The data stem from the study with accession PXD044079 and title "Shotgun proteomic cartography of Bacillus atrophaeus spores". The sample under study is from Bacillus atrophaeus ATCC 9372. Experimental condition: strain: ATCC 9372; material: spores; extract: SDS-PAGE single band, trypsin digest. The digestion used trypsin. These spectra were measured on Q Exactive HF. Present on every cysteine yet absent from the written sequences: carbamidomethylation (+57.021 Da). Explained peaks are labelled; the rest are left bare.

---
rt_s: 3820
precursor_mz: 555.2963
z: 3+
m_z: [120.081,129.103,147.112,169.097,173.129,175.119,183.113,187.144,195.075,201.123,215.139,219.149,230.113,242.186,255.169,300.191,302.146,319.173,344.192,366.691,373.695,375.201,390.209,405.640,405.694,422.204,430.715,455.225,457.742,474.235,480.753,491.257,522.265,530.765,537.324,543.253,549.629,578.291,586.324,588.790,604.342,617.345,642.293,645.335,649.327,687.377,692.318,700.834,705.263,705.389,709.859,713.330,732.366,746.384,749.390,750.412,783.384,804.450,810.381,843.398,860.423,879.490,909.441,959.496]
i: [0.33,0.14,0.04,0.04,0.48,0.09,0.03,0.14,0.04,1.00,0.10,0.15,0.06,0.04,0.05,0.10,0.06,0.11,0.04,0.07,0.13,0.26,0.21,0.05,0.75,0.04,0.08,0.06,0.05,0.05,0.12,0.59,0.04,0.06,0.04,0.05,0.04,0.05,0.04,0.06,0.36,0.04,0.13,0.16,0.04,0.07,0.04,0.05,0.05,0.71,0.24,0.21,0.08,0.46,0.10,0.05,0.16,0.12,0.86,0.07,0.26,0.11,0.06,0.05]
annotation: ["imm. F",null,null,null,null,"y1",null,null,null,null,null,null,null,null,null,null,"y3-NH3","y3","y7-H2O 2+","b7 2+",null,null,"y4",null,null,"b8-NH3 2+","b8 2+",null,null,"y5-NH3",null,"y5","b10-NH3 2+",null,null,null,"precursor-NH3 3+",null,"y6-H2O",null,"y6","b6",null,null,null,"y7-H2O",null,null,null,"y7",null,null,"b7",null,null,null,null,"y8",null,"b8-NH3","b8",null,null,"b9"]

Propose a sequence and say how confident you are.
FGLKGNDQVTLTASGR
How sure: 99%
Further peaks fit a co-eluting peptide: SLVPAGM[Oxidation]SFGK/2 at m/z 555.29, with 147.112 is y1 | 201.123 is b2 | 300.191 is b3 | 642.293 is y6 | 713.330 is y7 | 810.381 is y8